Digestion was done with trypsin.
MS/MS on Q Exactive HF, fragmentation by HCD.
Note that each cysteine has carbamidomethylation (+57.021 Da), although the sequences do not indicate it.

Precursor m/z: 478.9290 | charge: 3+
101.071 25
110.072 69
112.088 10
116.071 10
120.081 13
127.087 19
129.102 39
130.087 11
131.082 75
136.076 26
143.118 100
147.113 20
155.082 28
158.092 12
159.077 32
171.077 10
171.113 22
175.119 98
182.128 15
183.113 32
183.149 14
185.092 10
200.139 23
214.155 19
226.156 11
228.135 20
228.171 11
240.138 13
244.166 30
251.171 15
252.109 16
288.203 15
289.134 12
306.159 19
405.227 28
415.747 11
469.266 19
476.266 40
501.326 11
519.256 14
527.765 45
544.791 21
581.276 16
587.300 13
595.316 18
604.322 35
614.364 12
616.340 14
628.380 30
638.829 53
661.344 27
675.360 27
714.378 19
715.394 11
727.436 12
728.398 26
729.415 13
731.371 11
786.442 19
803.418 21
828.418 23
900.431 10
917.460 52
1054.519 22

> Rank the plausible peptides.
{"IGPIHNQAQAVMR": 0.99}

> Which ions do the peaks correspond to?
{"y1": 175.12, "y2": 306.16, "y3": 405.23, "y4": 476.27, "y5": 604.32, "y6": 675.36, "y7": 803.42, "y8": 917.46, "y9": 1054.52, "y9^2": 527.77, "y12^2": 661.34, "b2": 171.11, "y1-NH3": 158.09, "y2-NH3": 289.13, "y5-NH3": 587.30, "y8-NH3": 900.43, "a2": 143.12, "int GP-CO": 127.09, "int GP": 155.08, "int HN": 252.11, "imm(Q)": 101.07, "imm(H)": 110.07, "imm(R-NH3)": 112.09}

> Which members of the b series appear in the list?
b2.

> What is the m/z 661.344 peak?
Peak m/z 661.344 -> y12^2: the last 12 residues (GPIHNQAQAVMR), charge 2+.